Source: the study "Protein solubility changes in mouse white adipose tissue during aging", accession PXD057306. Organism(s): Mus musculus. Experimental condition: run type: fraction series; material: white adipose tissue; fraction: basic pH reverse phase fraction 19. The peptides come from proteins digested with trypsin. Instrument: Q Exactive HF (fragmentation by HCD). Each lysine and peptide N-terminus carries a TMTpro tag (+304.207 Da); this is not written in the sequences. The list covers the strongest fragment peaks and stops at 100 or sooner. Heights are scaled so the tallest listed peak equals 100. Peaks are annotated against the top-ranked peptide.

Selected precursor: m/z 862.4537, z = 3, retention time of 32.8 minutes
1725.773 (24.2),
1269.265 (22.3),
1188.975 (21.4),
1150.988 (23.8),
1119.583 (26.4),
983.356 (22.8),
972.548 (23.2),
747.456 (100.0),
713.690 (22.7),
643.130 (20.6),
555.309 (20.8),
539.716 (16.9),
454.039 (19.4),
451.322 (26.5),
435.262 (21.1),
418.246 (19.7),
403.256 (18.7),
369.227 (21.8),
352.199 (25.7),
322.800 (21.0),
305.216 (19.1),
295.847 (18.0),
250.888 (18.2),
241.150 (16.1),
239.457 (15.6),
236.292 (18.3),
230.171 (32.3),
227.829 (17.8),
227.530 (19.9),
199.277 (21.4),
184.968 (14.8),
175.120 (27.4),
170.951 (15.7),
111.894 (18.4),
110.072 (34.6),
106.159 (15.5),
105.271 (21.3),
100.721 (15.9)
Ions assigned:
y1 +R	175.120
y3 +PP	369.227
y7	747.456
y10 +NEE	1119.583
b6	972.548
b7(2+) +H	555.309
y3-17	352.199
immonium H	110.072
intact tag	305.216
Rank 1: QSPLQNHLEDNEEPPALPPR - 0.90
Elemental formula: C106[13C]7H178N30[15N]2O37
Monoisotopic mass: 2584.3206 Da
Precursor mass error: +7.2 ppm
Explained intensity: 34%
Cleavages seen: 6 of 19
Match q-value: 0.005
Taxon: Mus musculus
Observed mass: 2584.339 Da
Order taken from the database: Q1-N6, L8-D10, N11-E13, P14-L17